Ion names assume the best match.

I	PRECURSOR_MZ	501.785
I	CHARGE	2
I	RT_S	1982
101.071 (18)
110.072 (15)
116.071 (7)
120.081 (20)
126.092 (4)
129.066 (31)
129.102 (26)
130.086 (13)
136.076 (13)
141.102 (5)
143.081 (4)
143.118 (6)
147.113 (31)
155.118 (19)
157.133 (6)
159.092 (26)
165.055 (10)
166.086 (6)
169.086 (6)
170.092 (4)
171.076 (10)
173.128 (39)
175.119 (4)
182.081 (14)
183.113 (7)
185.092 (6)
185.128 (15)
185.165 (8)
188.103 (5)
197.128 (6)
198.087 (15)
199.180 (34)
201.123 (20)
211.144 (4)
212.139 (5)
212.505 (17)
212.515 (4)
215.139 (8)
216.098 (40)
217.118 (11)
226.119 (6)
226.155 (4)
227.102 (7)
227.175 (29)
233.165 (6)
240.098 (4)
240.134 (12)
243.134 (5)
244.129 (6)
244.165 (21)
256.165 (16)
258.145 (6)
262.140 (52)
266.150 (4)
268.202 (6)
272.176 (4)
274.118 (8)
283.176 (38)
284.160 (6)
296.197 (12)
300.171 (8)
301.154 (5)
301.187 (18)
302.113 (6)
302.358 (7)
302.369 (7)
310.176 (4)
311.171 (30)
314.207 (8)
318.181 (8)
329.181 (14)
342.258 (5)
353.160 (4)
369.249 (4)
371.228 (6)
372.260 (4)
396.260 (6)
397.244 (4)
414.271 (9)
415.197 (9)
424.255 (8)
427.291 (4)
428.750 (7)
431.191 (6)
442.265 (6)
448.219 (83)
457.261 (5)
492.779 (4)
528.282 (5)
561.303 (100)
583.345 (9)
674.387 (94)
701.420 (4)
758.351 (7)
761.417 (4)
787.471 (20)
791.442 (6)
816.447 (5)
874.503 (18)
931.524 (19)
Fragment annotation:
| m/z | ion |
|---|---|
| 561.303 | y4+ |
| 674.387 | y5+ |
| 448.219 | y3+ |
| 262.140 | y2+ |
| 216.098 | b3+ |
| 173.128 | int(SL-CO) |
| 199.180 | int(LI-CO) |
| 147.113 | y1+ |
| 129.066 | b2+ |
| 311.171 | b4-H2O+ |
| 227.175 | int(LI) |
| 159.092 | Imm-W |
| 129.102 | y1-H2O+ |
| 787.471 | y6+ |
| 201.123 | int(SL) |
| 931.524 | y8+ |
| 301.187 | a4+ |
| 101.071 | a2+ |
| 874.503 | y7+ |
| 198.087 | b3-H2O+ |
| 329.181 | b4+ |
| 130.086 | y1-NH3+ |
| 240.134 | int(GSL-H2O) |
| 296.197 | int(SLI-H2O) |
| 414.271 | a5+ |
| 415.197 | int(IWD) |
| 424.255 | b5-H2O+ |
| 314.207 | int(SLI) |
| 300.171 | int(IW) |
| 274.118 | int(WD-CO) |
| 183.113 | int(SL-H2O) |
| 428.750 | y7-H2O++ |
| 302.113 | int(WD) |
| 244.129 | y2-H2O+ |
| 442.265 | b5+ |
| 258.145 | int(GSL) |
| 371.228 | int(GSLI) |
| 431.191 | y3-NH3+ |
| 188.103 | a3+ |
| 457.261 | y8-H2O++ |
| 528.282 | int(IIWD) |
| 272.176 | int(IW-CO) |
| 427.291 | int(SLII) |
| 492.779 | parent-H2O++ |
Interpretation: AGSLIIWDK
Probability: 0.99
Modified residues: none
Bonds covered: 8 of 8
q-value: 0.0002
Specificity: one end was not made by the enzyme
Stretches of unproven order: none

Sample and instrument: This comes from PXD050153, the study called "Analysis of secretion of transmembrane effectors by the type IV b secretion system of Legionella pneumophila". organism=Legionella pneumophila. Cleavage enzyme: trypsin. Peptides were fragmented with HCD and the spectra were recorded on Q Exactive.